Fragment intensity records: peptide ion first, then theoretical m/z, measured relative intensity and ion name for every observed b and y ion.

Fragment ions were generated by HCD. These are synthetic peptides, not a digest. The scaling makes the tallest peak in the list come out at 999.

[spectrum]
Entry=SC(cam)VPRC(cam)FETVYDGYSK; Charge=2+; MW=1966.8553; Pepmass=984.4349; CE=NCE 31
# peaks
(147.113,210) y1
(234.145,699) y2
(248.070,250) b2
(347.138,100) b3
(397.208,180) y3
(454.230,999) y4
(569.257,410) y5
(600.292,20) b5
(604.777,40) y10++
(618.779,80) b10++
(700.310,30) b11++
(732.320,430) y6
(757.824,20) b12++
(786.334,100) b13++
(811.369,290) y13++
(831.388,100) y7
(860.904,80) y14++
(867.866,30) b14++
(907.391,90) b7
(911.382,30) b15++
(932.436,110) y8
(940.919,30) y15++
(1036.434,270) b8
(1061.479,30) y9
(1137.482,180) b9
(1208.547,220) y10
(1236.550,500) b10
(1399.613,260) b11
(1514.640,709) b12
(1571.662,230) b13
(1621.732,90) y13
(1734.725,190) b14
(1821.757,30) b15

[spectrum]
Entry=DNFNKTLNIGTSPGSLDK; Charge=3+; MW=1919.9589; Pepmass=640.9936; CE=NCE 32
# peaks
(147.113,300) y1
(230.077,440) b2
(262.140,120) y2
(308.669,190) y6++
(352.185,60) y7++
(375.224,100) y3
(377.146,60) b3
(462.256,70) y4
(474.233,20) b8++
(491.188,50) b4
(519.277,160) y5
(530.775,20) b9++
(609.809,20) b11++
(616.330,999) y6
(619.283,50) b5
(703.362,350) y7
(715.896,40) y14++
(720.331,110) b6
(730.362,20) b14++
(772.918,30) y15++
(804.410,260) y8
(833.415,130) b7
(846.452,30) y16++
(861.431,799) y9
(947.458,330) b8
(974.515,100) y10
(1088.558,50) y11
(1201.642,40) y12
(1302.690,20) y13

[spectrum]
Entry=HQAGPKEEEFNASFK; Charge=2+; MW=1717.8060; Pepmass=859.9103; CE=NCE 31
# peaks
(147.113,270) y1
(266.125,999) b2
(294.181,380) y2
(337.162,240) b3
(381.213,380) y3
(394.183,190) b4
(452.250,190) y4
(503.733,40) b9++
(566.293,150) y5
(619.331,70) b6
(663.322,50) y11++
(669.807,100) b12++
(691.833,50) y12++
(713.362,230) y6
(727.352,170) y13++
(786.857,40) b14++
(791.381,400) y14++
(842.404,460) y7
(877.416,50) b8
(971.447,110) y8
(1006.459,110) b9
(1100.490,130) y9
(1153.527,100) b10
(1267.570,80) b11
(1325.637,160) y11
(1338.607,180) b12
(1382.659,300) y12
(1425.639,100) b13
(1453.696,589) y13
(1572.708,50) b14

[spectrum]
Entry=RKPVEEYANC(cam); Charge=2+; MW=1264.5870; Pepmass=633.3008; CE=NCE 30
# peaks
(179.048,999) y1
(285.203,200) b2
(293.091,869) y2
(364.129,180) y3
(370.208,60) b6++
(451.740,170) b7++
(481.325,160) b4
(487.259,240) b8++
(527.192,80) y4
(544.280,250) b9++
(610.367,200) b5
(739.410,360) b6
(902.473,350) b7
(973.510,789) b8
(981.398,50) y8
(1087.553,470) b9

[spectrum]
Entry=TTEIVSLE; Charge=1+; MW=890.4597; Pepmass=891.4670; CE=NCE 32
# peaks
(148.060,50) y1
(203.103,170) b2
(261.145,140) y2
(332.145,999) b3
(348.177,60) y3
(445.229,599) b4
(447.245,50) y4
(544.298,110) b5
(631.330,40) b6

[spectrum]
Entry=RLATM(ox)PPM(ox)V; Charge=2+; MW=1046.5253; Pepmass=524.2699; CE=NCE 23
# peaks
(118.086,10) y1
(270.192,10) b2
(295.160,30) b5++
(341.230,30) b3
(343.686,80) b6++
(362.174,70) y3
(392.213,150) b7++
(442.277,70) b4
(459.227,789) y4
(465.730,470) b8++
(589.313,999) b5
(606.263,40) y5
(686.365,50) b6
(707.310,10) y6
(930.454,70) b8

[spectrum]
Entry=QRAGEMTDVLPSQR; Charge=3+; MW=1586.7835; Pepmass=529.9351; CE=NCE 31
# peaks
(175.119,40) y1
(244.135,160) y4++
(285.167,20) b2
(300.677,30) y5++
(303.178,10) y2
(337.158,20) b6++
(387.682,20) b7++
(390.210,60) y3
(445.195,170) b8++
(487.262,999) y4
(494.729,30) b9++
(542.268,100) b5
(600.346,210) y5
(673.309,80) b6
(699.415,70) y6
(774.356,30) b7
(814.442,80) y7
(889.383,400) b8
(915.489,20) y8
(988.452,180) b9
(1101.536,30) b10